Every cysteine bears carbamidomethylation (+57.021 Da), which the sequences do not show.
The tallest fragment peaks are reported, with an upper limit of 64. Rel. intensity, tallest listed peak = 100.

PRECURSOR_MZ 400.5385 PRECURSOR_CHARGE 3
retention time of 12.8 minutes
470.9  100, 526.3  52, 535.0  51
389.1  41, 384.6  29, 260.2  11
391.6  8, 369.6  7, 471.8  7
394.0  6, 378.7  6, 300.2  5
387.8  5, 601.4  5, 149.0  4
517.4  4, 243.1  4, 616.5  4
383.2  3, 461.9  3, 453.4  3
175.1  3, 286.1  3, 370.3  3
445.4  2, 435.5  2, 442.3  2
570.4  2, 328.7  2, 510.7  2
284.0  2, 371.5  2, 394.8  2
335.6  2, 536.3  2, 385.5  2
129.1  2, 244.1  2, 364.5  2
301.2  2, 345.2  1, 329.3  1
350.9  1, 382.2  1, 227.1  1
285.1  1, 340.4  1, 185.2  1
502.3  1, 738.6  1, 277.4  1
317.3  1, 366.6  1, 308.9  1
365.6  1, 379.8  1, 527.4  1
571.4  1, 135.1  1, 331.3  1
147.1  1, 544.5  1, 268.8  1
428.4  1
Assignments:
- 445.4: y4+
- 601.4: y6+ +GV
- 435.5: y8++ +MH
- 470.9: y9++ +A
- 535.0: y10++ +Q
- 260.2: b2+ +MQ
- 328.7: b6++
- 442.3: b8++ +VQ
- 243.1: b2-NH3+
Candidates, best first:
* MQAMHGVQLGK, probability 0.99
Mass error: -1.2 ppm
Order not shown by the fragments: M4-H5, L9-K11

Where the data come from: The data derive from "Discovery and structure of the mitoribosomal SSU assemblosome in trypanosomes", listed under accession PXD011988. The sample under study is from Trypanosoma brucei brucei TREU927. Sample conditions: strain: TREU927; material: affinity-purified mitoribosomal small subunit assembly intermediate. Peptides were produced with trypsin as the protease. Measured on LTQ Orbitrap Elite. MS2 resolution: low (0.5 m/z tolerance).